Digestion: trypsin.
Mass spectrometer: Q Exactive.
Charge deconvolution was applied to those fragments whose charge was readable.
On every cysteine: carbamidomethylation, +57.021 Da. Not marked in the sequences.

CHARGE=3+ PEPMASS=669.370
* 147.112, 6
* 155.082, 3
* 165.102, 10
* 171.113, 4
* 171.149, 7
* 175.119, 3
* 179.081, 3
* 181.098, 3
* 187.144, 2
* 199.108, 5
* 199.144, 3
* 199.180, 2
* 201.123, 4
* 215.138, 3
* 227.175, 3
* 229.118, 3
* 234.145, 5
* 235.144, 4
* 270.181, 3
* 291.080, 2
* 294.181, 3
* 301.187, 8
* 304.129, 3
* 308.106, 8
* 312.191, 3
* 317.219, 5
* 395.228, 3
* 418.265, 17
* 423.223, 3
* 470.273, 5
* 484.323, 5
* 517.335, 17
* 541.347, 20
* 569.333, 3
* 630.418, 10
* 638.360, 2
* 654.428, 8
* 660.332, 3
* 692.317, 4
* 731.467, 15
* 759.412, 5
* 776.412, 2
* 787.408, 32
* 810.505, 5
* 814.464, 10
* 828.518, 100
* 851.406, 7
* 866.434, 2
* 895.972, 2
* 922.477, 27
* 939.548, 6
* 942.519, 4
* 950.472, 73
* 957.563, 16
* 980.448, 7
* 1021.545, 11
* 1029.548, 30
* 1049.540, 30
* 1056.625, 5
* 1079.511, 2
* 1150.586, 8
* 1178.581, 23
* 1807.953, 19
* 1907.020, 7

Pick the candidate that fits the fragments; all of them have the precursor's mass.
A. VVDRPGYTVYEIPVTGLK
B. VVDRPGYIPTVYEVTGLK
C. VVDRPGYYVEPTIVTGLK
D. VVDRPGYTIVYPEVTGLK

C; VVDRPGYYVEPTIVTGLK. How many b and y ions match? 10 for A, 9 for B, 17 for C and 9 for D.

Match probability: 0.99
Annotation: y1 at 147.112, int PG at 155.082, int GL at 171.113, a2 at 171.149, int PT-H2O at 181.098, int TI-CO at 187.144, int PT at 199.108, b2 at 199.144, y4-NH3^2+ at 201.123, int TI at 215.138, int VE at 229.118, int PTI-H2O at 294.181, int PTI at 312.191, y3 at 317.219, y4 at 418.265, b4 at 470.273, y5 at 517.335, y6 at 630.418, y7 at 731.467, a7 at 759.412, b7 at 787.408, y8-H2O at 810.505, y8 at 828.518, y16-NH3^2+ at 895.972, a8 at 922.477, y9-H2O at 939.548, b8 at 950.472, y9 at 957.563, a9 at 1021.545, b9 at 1049.540, y10 at 1056.625, a10 at 1150.586, b10 at 1178.581, y16 at 1807.953, y17 at 1907.020